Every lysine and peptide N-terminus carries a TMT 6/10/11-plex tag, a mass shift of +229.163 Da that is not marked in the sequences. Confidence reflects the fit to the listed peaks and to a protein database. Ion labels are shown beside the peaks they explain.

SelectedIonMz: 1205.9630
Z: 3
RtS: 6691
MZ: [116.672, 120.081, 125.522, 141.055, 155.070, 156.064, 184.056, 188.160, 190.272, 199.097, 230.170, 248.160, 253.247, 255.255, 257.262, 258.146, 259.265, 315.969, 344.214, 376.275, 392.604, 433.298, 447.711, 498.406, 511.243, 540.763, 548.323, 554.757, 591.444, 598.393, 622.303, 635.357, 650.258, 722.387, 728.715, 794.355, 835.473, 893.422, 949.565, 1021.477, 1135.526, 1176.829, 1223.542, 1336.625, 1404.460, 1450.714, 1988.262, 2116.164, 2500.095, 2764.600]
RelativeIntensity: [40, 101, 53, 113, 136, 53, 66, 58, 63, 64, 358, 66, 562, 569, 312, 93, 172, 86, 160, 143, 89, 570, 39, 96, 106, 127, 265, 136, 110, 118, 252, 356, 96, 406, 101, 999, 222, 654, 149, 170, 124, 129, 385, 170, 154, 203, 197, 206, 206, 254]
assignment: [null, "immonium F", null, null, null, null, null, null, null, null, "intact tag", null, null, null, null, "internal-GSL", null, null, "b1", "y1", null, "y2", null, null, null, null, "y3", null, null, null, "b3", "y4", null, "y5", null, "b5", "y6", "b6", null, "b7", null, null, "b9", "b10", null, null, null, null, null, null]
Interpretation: NYDGDVQSDLLAQGFGSLGLMASVLLSSDGK
Estimated probability: 90%
Lower-ranked matches: none
Modified residues: only the fixed ones
Mass error: +3.5 ppm
Share of listed intensity explained: 51%
Cleavages seen: 13 of 30
Precursor neutral mass: 3614.867 Da

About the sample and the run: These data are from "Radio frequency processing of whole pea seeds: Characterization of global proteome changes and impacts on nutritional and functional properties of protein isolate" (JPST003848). Taxon: Lathyrus oleraceus subsp. oleraceus. Sample details: material: seed protein isolate. The proteins underwent trypsin digestion. Acquired on Q Exactive.